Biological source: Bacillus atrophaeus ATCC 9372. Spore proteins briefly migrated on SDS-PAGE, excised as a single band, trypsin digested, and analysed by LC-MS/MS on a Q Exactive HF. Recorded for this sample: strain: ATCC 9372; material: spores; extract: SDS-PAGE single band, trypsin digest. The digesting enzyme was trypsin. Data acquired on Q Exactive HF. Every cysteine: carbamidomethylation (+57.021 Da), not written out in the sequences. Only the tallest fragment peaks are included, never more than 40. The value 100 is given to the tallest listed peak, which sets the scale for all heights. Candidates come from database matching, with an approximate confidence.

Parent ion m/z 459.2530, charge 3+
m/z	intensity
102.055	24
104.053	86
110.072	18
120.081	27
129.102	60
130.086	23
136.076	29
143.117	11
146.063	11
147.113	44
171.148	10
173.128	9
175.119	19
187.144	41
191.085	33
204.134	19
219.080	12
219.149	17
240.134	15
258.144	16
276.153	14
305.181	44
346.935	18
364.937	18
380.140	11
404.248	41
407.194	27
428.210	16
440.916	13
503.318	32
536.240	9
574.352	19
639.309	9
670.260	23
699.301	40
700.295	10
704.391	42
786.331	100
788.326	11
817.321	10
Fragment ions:
147.11 y1+ +K
204.13 y2+ +G
305.18 y3+ +T
404.25 y4+ +V
503.32 y5+ +V
574.35 y6+ +A
258.14 b2+ +EK
129.10 y1-H2O+
130.09 y1-NH3+
240.13 b2-H2O+
428.21 b4-H2O+
102.06 a1+
Proposed sequence: EKTSLNEAVVTGK
Certainty: almost certain
Calculated mass: 1374.7355 Da
Intensity explained: 34%
Cleavages seen: 7 of 12
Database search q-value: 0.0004
Protein: Acetyl-coenzyme A carboxylase carboxyl transferase subunit beta (accD, A0ABM5LZR9)
Position in protein: 102-114
Measured neutral mass: 1374.737 Da
Stretches of unproven order: E1-K2, T3-E7
Further peaks fit a co-eluting peptide: MSYEMEK, charge 2, m/z 459.19; its peaks: b2+ 219.08, y2+ 276.15, y3+ 407.19, y4+ 536.24, y5+ 699.30, y6+ 786.33